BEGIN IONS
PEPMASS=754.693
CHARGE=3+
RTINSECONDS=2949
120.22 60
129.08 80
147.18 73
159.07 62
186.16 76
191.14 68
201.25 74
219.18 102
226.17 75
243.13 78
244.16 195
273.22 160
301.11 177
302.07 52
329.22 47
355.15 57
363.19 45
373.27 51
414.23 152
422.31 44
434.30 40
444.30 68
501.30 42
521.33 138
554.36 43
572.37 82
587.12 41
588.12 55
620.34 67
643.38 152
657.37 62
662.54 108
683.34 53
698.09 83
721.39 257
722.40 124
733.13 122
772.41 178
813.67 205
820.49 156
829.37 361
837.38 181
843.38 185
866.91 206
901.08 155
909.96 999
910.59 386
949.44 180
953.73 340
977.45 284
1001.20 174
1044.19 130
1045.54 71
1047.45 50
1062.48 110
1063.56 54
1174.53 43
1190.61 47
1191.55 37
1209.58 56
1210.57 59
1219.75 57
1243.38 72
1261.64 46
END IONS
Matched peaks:
- 147.18: y1 +K
- 363.19: y3 +SE
- 434.30: y4 +A
- 521.33: y5 +S
- 620.34: y6 +V
- 721.39: y7 +T
- 820.49: y8 +V
- 1062.48: y10 +NQ
- 1190.61: y11 +Q
- 1261.64: y12 +A
- 301.11: b2 +NW
- 414.23: b3 +I
- 501.30: b4 +S
- 129.08: y1-H2O
- 1045.54: y10-NH3
- 273.22: a2
- 159.07: W immonium
- 722.40: y7+i
- 1063.56: y10+i
- 1191.55: y11+i
Proposed peptide: NWISENQEAQNQVTVSASEK, very high, 99%
PTMs: none | Calculated mass: 2261.0560 Da | Share of listed intensity explained: 24% | Taxon: Mus musculus | Neutral mass: 2261.057 Da | Stretches of unproven order: N1-W2, E5-E8, N11-Q12, S18-E19

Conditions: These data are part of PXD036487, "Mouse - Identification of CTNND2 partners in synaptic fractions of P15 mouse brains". Sample species: Mus musculus. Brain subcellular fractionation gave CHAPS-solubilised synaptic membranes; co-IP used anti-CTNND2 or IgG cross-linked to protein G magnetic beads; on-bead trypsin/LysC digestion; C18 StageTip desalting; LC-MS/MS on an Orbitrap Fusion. Conditions of this sample: strain: Swiss; material: brain synaptic membrane fraction; time: postnatal day 15. Cleavage enzyme: trypsin. Which instrument and fragmentation? Orbitrap Fusion and HCD. Low-resolution MS/MS; allow 0.5 m/z on fragment masses.